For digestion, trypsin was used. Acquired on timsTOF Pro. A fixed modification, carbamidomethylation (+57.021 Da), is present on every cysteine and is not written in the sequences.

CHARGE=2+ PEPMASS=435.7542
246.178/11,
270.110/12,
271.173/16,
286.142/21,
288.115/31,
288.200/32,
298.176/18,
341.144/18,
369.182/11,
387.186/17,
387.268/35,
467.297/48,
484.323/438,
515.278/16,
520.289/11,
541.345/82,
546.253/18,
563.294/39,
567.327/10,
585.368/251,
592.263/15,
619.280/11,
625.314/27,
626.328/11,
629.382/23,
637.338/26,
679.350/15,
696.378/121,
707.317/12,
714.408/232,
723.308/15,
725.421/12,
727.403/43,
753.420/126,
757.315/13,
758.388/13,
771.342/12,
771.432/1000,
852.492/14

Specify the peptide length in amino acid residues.
Length: 8 residues.

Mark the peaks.
771.432 -> y7 | 484.323 -> y4 | 585.368 -> y5 | 714.408 -> y6 | 753.420 -> y7-H2O | 696.378 -> b7 | 467.297 -> y4-NH3 | 387.268 -> y3 | 288.200 -> y2 | 288.115 -> GET internal | 286.142 -> b3 | 298.176 -> TPV internal | 387.186 -> b4 | 271.173 -> y2-NH3 | 369.182 -> b4-H2O

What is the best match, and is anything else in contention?
VGETPVIR
ID confidence: very strong, 99%

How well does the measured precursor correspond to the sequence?
The deviation from the calculated m/z of 435.7558 is -3.7 ppm.

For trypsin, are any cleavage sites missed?
It has none.